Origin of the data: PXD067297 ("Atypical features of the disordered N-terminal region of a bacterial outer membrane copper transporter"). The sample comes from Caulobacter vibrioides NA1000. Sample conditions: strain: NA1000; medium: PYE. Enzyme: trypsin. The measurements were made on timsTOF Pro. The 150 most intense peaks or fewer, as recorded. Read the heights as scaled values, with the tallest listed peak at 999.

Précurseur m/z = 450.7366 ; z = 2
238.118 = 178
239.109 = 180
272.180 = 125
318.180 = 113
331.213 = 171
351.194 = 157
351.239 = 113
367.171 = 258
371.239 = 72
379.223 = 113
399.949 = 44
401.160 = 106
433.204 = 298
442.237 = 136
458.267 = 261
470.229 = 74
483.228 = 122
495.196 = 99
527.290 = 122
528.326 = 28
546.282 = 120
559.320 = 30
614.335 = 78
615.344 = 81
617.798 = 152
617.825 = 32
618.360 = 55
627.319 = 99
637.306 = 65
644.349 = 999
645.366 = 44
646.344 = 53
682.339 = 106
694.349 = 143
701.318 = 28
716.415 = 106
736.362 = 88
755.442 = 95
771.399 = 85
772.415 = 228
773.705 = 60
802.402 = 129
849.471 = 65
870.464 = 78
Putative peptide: QQWSVPR
Confidence: 0.98
Modifications: none | Calculated mass: 899.4613 Da | Precursor mass error: -3.0 ppm | Share of listed intensity explained: 29% | Backbone bonds with an ion: 4 of 6 | Protein: Uncharacterized protein (CCNA_03014, A0A0H3CB71) | Residues: 238-244 | Protein's organism: Caulobacter vibrioides | Neutral mass: 899.459 Da
Peak labels: 371.239 = y3, 458.267 = y4, 627.319 = y5-NH3, 644.349 = y5, 772.415 = y6